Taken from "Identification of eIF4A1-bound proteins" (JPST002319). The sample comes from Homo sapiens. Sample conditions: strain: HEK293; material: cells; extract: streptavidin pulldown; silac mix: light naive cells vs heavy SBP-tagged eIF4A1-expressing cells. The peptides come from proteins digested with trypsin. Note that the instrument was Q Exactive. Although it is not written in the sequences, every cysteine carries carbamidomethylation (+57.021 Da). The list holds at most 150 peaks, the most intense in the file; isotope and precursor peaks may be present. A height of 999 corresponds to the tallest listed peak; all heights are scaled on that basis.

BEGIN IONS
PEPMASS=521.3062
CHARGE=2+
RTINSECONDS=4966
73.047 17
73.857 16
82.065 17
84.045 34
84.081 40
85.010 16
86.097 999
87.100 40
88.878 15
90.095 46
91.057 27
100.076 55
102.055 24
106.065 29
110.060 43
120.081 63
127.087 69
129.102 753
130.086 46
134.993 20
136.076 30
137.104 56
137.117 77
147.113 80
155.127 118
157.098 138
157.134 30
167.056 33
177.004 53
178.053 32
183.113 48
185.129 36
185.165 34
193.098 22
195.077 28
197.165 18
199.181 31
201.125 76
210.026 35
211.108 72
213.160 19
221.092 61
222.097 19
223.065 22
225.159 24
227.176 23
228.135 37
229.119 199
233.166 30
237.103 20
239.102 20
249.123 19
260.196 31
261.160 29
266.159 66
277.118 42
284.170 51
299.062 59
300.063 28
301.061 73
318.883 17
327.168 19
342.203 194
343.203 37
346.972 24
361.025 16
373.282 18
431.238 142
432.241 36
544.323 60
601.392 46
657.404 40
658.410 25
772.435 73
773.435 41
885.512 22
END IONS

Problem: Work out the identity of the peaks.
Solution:
- y1 +K[Label:13C(6)15N(2)], 155.13
- y2 +E, 284.17
- y3 +F, 431.24
- y4 +I, 544.32
- y5 +L, 657.40
- y6 +D, 772.44
- y7 +I, 885.51
- b2 +GV, 157.10
- y1-H2O, 137.12
- y2-H2O, 266.16
- a2, 129.10
- int VI-CO, 185.17
- int LI-CO, 199.18
- int ID-CO, 201.13
- int VI, 213.16
- int LI, 227.18
- int ID, 229.12
- int IF-CO, 233.17
- int FE-CO, 249.12
- int IF, 261.16
- int FE, 277.12
- int IDL, 342.20
- imm(E-H2O), 84.05
- imm(L/I), 86.10
- imm(E), 102.06
- imm(F), 120.08
- imm(L/I) M+1, 87.10
- int IDL M+1, 343.20
- y3 M+1, 432.24
- y5 M+1, 658.41
- y6 M+1, 773.44

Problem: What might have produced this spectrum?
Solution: {"GVIDLIFEK[Label:13C(6)15N(2)]": "99%"}

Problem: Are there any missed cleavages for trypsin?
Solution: None were missed.